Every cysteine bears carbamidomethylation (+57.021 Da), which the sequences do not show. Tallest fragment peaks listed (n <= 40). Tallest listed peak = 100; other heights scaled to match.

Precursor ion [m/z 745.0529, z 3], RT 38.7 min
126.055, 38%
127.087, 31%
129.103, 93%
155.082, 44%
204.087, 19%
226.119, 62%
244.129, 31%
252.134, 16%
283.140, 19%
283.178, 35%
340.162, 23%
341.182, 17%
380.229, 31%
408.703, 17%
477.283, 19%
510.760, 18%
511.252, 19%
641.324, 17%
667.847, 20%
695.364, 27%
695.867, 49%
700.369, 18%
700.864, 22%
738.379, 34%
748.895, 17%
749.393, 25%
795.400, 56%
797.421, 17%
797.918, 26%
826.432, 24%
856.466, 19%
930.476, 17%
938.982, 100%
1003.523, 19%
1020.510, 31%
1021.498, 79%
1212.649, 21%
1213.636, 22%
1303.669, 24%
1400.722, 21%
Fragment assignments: 641.324 -> y(6) | 738.379 -> y(7) +P | 795.400 -> y(8) +G | 1021.498 -> y(10) +PQ[Deamidated] | 511.252 -> y(10)²⁺ | 1303.669 -> y(13) +PGK | 1400.722 -> y(14) +P | 700.864 -> y(14)²⁺ | 749.393 -> y(15)²⁺ +P | 797.918 -> y(16)²⁺ +P | 826.432 -> y(17)²⁺ +G | 938.982 -> y(19)²⁺ +PQ | 930.476 -> b(10) | 1212.649 -> b(13) +PGK | 129.103 -> y(1)-H2O | 244.129 -> y(2)-H2O | 340.162 -> b(4)-NH3 | 283.140 -> b(6)-NH3²⁺ | 408.703 -> b(9)-NH3²⁺ | 127.087 -> internal-GP-CO | 155.082 -> internal-GP | 226.119 -> internal-PQ | 252.134 -> internal-GPP | 283.178 -> internal-PGK | 380.229 -> internal-PPGK | 477.283 -> internal-PPPGK
Candidates: {"GGNKPQGPPPPGKPQ[Deamidated]GPPPQGDK": "highly likely, 90%"}
Mods: deamidation on Q15 | Elemental formula: C98H153N29O31 | Calculated mass: 2232.1287 Da | Precursor mass error: +3.6 ppm | Measured neutral mass: 2232.137 Da | Order taken from the database: G1-K4, P5-Q6, P11-K13, P14-Q15, P18-K23

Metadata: Source organism: Homo sapiens. The sample: material: stimulated saliva; extract: LysC and trypsin digest; method: nano-LC C18 reversed phase, Q Exactive HF, top12 DDA HCD. MS/MS fragmentation: HCD.